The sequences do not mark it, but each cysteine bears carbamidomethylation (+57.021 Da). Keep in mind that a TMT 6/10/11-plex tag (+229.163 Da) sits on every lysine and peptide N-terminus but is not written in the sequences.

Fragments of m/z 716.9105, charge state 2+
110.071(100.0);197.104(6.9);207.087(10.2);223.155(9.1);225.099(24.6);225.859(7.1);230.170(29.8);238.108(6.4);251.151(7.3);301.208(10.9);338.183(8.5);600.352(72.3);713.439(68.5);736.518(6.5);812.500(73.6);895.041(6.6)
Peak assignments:
301.21 b1 +A
600.35 b4 +LAD
713.44 b5 +L
812.50 b6 +V
197.10 internal HS-CO
207.09 internal HS-H2O
223.16 internal HI-CO
225.10 internal HS
251.15 internal HI
338.18 internal SHI
110.07 imm H
230.17 whole tag
Peptide: ALADLVHSHIQ
How sure: doubtful, 35%
Observed mass: 1431.806 Da

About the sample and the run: Organism: Homo sapiens. Kinobeads competition pull-down with PARP inhibitors (olaparib, talazoparib, niraparib) in a lysate mix of human cell lines and placenta, in a 9-point dose-response with TMT quantification. The aim is to find kinase off-targets of each inhibitor. Proteins were subjected to digestion with trypsin.